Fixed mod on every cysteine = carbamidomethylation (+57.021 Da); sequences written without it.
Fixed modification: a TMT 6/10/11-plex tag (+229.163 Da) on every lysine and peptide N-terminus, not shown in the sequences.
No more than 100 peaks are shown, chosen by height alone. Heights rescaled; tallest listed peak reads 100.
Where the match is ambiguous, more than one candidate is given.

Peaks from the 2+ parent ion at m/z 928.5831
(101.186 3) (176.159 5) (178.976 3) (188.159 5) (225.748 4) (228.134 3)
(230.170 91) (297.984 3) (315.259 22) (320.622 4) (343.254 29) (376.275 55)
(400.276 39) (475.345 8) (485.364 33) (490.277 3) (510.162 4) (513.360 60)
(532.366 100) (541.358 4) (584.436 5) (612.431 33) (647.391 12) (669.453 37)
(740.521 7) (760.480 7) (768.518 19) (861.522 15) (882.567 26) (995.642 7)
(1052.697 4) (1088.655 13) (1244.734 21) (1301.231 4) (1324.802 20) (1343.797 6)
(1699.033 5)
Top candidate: LGLVGVNLTLDGVK (firm)
Modified residues: only the fixed ones; Calculated mass: 1855.1548 Da; Precursor mass error: -1.7 ppm; Backbone bonds with an ion: 13 of 13
Identified fragments: y1 (376.275), y2 (475.345), y3 (532.366), y4 (647.391), y5 (760.480), y6 (861.522), y8 (1088.655), y10 (1244.734), y11 (1343.797), b1 (343.254), b2 (400.276), b3 (513.360), b4 (612.431), b5 (669.453), b6 (768.518), b7 (882.567), b8 (995.642), b11 (1324.802), a1 (315.259), a3 (485.364), a4 (584.436), a6 (740.521), int(NL) (228.134), whole tag (230.170)

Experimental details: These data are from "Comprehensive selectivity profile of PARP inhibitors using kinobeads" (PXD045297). Sample organism: Homo sapiens. Lysate mix (HEK293, K-562, placenta, HepG2) incubated with kinobeads and inhibitor dose series (30 uM start, 5-fold dilution); TMT labelled, no offline fractionation, Orbitrap LC-MS/MS. Experimental condition: material: lysate mix of HEK293, K-562, HepG2 cells and placenta; method: kinobeads pull-down, TMT labelled. The proteins had been digested by trypsin.